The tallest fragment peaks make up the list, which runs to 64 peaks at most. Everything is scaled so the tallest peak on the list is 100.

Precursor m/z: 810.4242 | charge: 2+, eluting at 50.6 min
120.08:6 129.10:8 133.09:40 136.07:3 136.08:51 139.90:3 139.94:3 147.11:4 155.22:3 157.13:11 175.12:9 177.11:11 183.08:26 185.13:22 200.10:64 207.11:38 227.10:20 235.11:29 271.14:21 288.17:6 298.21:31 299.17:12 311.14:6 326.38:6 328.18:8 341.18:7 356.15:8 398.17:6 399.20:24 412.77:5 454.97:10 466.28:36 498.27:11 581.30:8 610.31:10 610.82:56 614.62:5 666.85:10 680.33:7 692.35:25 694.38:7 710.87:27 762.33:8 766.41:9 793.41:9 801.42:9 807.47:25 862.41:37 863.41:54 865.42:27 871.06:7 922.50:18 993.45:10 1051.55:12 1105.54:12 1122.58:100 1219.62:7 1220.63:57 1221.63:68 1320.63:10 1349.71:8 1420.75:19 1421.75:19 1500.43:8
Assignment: AQAQVAEDILDKYR
P(correct): 99%
PTMs: none | Calculated monoisotopic mass: 1618.8315 Da | Explained intensity: 43% | Backbone bonds with an ion: 11 of 13 | Protein: GTPase-activating protein and VPS9 domain-containing protein 1 (GAPVD1, Q14C86) | Residues: 1024-1037 | Species: Homo sapiens | Measured neutral mass: 1618.834 Da
Fragment assignments: [(136.08, "imm Y"), (175.12, "y1"), (183.08, "b2-NH3"), (200.10, "b2"), (271.14, "b3"), (299.17, "internal-AQV"), (399.20, "b4"), (466.28, "y3"), (498.27, "b5"), (581.30, "y4"), (666.85, "y11-NH3^2"), (680.33, "b7-H2O"), (694.38, "y5"), (710.87, "y12^2"), (801.42, "p-H2O^2"), (807.47, "y6"), (922.50, "y7"), (1051.55, "y8"), (1105.54, "y9-NH3"), (1122.58, "y9"), (1349.71, "y11"), (1420.75, "y12"), (1421.75, "y12 iso1")]

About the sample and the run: The sample under study is from Homo sapiens. The fragmentation method was HCD.